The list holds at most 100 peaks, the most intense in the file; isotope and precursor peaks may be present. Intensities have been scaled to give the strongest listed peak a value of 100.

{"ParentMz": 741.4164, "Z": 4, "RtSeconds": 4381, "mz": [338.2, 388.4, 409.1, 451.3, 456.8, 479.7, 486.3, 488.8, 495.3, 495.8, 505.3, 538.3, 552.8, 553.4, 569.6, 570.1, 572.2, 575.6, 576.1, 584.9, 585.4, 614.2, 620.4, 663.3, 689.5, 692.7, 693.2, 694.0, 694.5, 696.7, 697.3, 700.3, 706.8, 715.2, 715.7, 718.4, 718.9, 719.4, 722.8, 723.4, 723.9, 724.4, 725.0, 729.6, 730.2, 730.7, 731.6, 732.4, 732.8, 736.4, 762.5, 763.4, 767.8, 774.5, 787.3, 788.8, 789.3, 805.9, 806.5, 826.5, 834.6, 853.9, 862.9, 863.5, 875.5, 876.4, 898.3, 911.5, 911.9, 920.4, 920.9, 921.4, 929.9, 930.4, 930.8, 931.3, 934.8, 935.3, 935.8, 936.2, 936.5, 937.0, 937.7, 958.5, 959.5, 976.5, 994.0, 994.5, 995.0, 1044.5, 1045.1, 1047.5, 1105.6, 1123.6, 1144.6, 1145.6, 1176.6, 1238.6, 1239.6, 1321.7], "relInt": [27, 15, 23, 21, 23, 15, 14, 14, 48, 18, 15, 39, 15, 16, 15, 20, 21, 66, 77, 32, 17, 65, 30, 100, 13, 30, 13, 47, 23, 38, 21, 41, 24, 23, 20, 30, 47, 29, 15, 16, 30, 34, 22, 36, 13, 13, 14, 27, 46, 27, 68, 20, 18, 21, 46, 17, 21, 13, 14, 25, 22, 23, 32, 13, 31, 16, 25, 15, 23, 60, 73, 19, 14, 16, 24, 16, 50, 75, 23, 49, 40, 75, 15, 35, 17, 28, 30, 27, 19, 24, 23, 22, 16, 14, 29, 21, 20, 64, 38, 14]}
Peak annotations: y1 (451.3), y2 (538.3), y4 (736.4), y5 2+ (584.9), y7 2+ (694.0), y10 2+ (834.6), y12 2+ (920.9), y12 3+ (614.2), y13 2+ (994.0), y14 2+ (1044.5), y14 3+ (696.7), b4 (663.3), b5 (762.5), b6 (875.5), b7 (976.5), b8 (1123.6), b9 (1238.6), b13 2+ (789.3), b7-H2O (958.5), y11 2+ or b14 2+ (862.9), b5 iso1 (763.4), b6 iso1 (876.4), b7-H2O iso1 (959.5), b9 iso1 (1239.6)
Sequence: [+304.2071]-VSGDVLTFN[+0.9840]GGHSFAK[+304.2071]PTSK[+304.2071] (prob. 95%)
Elemental formula: C115[13C]21H215N27[15N]6O39 | Share of listed intensity explained: 31% | Backbone bonds with an ion: 12 of 19 | Protein match: GH64 domain-containing protein (KY5_7068c, A0A291QKP8) | Protein positions: 288-307 | Measured neutral mass: 2961.636 Da | Stretches of unproven order: V1-D4, G11-S13, F14-A15, P17-T18

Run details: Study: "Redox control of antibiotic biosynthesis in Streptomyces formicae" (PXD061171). The sample derives from Streptomyces formicae. Experimental condition: material: whole-cell biomass; medium: SFM agar; time: 5 days growth. Protease used: trypsin. MS instrument: Orbitrap Eclipse | fragmentation: CID. Expect fragment mass errors of up to 0.5 m/z.